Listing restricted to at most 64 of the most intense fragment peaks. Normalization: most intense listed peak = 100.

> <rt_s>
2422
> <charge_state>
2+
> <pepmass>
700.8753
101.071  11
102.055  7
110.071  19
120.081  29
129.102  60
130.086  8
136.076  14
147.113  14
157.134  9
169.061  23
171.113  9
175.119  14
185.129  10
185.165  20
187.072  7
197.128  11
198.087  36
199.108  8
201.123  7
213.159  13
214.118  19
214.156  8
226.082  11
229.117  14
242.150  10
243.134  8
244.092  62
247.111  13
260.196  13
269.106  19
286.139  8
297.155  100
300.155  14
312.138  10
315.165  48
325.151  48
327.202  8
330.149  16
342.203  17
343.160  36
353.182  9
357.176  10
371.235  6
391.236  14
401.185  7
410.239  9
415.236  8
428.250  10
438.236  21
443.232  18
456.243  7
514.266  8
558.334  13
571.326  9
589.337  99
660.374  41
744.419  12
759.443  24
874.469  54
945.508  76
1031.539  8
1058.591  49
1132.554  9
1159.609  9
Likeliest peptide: EGGVLADVAPTMLK
Est. probability: 0.99
Close rivals: nothing close
Modifications: none; Monoisotopic mass: 1399.7381 Da; Error: -1.5 ppm; Share of listed intensity explained: 69%; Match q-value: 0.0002; Precursor neutral mass: 1399.736 Da
Marked peaks:
ion	m/z
y1 +K	147.113
y2 +L	260.196
y3 +M	391.236
y5 +PT	589.337
y6 +A	660.374
y7 +V	759.443
y8 +D	874.469
y9 +A	945.508
y10 +L	1058.591
b2 +EG	187.072
b3 +G	244.092
b4 +V	343.160
b5 +L	456.243
y1-H2O	129.102
y1-NH3	130.086
y5-H2O	571.326
b2-H2O	169.061
b3-H2O	226.082
b4-H2O	325.151
b5-H2O	438.236
a1	102.055
a4	315.165
a5	428.250
internal-LA-CO	157.134
internal-VA	171.113
internal-LA	185.129
internal-VL-CO	185.165
internal-PT	199.108
internal-VL	213.159
internal-GGV	214.118
internal-ADV	286.139
internal-LAD	300.155
internal-PTM-H2O	312.138
internal-GGVL	327.202
internal-PTM	330.149
internal-ADVA	357.176
internal-APTM	401.185
internal-PTML	443.232

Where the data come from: Protein digestion was performed with trypsin. The mass spectrometer was Q Exactive.